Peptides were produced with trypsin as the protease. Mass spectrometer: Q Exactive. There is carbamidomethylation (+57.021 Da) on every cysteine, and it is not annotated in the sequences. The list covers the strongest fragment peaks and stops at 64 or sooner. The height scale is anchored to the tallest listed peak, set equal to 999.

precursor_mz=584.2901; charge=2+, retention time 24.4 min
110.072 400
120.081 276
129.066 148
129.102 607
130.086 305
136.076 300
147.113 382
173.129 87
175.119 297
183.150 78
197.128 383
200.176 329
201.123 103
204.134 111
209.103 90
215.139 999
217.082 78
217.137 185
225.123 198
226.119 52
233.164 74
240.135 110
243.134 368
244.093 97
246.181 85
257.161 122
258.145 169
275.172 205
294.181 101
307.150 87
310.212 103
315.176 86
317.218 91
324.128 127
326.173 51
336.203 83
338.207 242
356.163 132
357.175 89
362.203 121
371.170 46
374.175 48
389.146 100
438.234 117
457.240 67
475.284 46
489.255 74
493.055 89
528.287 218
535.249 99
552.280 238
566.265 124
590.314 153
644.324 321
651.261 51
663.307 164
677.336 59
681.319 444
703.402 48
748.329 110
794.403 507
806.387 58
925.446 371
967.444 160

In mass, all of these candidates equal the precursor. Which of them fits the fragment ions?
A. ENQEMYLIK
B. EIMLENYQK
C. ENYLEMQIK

Answer B: EIMLENYQK.

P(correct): 0.99
Assignments:
ion	m/z
y1-H2O+	129.102
y1-NH3+	130.086
imm(Y)	136.076
y1+	147.113
a2+	215.139
b2-H2O+	225.123
b2+	243.134
int(EN)	244.093
y2-H2O+	257.161
y2-NH3+	258.145
y2+	275.172
b3-H2O+	356.163
int(LEN)	357.175
b3+	374.175
y3+	438.234
y4-NH3+	535.249
y4+	552.280
y5-H2O+	663.307
y5+	681.319
y6+	794.403
y7+	925.446